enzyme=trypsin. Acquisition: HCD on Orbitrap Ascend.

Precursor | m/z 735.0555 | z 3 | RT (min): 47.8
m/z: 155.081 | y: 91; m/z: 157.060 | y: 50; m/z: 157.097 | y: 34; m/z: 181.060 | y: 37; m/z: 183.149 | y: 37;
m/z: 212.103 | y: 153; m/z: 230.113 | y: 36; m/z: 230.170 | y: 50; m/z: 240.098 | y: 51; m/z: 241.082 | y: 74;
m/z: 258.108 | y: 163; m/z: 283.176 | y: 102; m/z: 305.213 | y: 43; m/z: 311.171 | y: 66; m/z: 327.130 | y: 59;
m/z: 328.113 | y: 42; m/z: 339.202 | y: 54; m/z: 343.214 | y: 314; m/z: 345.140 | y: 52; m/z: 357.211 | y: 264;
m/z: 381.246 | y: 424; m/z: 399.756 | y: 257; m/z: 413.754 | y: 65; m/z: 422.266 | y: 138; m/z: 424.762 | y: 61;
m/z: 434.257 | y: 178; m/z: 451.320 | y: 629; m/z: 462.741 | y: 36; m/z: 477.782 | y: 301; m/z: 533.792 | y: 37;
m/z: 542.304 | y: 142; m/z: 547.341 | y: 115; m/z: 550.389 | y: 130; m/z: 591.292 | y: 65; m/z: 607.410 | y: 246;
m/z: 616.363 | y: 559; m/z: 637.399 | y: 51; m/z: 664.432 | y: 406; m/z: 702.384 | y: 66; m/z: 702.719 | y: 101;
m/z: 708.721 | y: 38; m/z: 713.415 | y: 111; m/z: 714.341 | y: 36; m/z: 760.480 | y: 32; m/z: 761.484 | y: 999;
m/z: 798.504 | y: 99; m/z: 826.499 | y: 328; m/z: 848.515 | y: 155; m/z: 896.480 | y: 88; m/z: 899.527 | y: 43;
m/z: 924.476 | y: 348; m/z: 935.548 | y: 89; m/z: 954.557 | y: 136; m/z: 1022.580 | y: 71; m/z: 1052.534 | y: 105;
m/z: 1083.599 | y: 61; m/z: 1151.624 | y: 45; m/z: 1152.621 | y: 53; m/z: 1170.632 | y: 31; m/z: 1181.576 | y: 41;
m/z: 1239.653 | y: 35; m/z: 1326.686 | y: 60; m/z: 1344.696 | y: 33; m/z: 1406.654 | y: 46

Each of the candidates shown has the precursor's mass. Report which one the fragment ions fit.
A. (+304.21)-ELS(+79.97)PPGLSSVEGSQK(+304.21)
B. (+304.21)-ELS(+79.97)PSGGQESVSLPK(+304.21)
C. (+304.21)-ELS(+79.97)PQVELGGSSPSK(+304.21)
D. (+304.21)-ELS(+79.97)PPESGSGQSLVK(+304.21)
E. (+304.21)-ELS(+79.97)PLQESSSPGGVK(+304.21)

E. The matched b and y ions number 4 for A, 4 for B, 4 for C, 5 for D and 17 for E.

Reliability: confident
Assignments: internal PG 155.081, internal GV 157.097, internal PGG 212.103, internal QE-28 230.113, internal QE-18 240.098, internal QE 258.108, intact tag 305.213, internal PGGV 311.171, internal QES-18 327.130, internal PLQ 339.202, internal QES 345.140, y5^2+ 381.246, y6^2+ 424.762, b1 434.257, y1 451.320, b2 547.341, y2 550.389, y3 607.410, b3-98 616.363, y4 664.432, b4-98 713.415, b3 714.341, y5 761.484, b5-98 826.499, y6 848.515, a5 896.480, b5 924.476, y7 935.548, b6-98 954.557, y8 1022.580, b6 1052.534, b7-98 1083.599, y9 1151.624, y9 isotope 1152.621, b8-98 1170.632, b7 1181.576, b10-98 1344.696